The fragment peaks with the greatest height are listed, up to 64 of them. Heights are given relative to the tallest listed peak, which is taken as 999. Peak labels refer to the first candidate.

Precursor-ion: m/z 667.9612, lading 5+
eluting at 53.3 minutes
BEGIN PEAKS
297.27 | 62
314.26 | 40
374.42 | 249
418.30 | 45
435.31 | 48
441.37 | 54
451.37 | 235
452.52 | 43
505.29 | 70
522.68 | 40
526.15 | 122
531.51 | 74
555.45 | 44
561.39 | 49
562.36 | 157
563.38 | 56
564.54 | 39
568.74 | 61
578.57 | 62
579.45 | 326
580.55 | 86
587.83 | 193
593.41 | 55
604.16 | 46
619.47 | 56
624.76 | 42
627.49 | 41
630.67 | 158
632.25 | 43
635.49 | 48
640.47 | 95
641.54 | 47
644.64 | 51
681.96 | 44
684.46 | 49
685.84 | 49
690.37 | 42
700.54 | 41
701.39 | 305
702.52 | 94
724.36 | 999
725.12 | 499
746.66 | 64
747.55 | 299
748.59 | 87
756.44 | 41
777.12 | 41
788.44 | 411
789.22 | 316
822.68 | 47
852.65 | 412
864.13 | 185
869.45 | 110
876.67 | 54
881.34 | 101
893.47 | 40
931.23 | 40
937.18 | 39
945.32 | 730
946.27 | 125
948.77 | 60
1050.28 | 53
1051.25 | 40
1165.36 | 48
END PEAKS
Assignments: y4++ (374.42); b1 (418.30); y1 (451.37); y1 M+1 (452.52); b2 (531.51); y2-H2O (561.39); y2 (579.45); y2 M+1 (580.55); b3 (644.64); b9++ or y10++ (724.36); y4 (747.55); y4 M+1 (748.59); y11++ (788.44); b11++ (852.65); b12++ or y13++ (881.34); b13++ (945.32); b15++ (1050.28); b17++ (1165.36)
Possible peptides: {"[iTRAQ8plex]-LLIEM[Oxidation]EQRLEQGQPIDDLM[Oxidation]PAQK[iTRAQ8plex]": "99%"}
Modified residues: an iTRAQ 8-plex tag on the N-terminus, oxidation on M5, oxidation on M19 and an iTRAQ 8-plex tag on K23; Elemental formula: C130[13C]14H243N37[15N]2O46S2; Calculated monoisotopic mass: 3334.7726 Da; Precursor error: -0.9 ppm; Matched intensity: 52%; From protein: Creatine kinase B-type (Ckb, P07335); Neutral mass: 3334.770 Da

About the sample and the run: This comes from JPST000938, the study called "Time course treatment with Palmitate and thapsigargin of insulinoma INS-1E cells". The sample was taken from Rattus rattus. Conditions of this sample: material: INS-1E insulinoma cells; strain: INS-1E. The digesting enzyme was trypsin. Data were collected with CID fragmentation on LTQ Orbitrap Velos. Fragment m/z values are accurate only to about 0.5.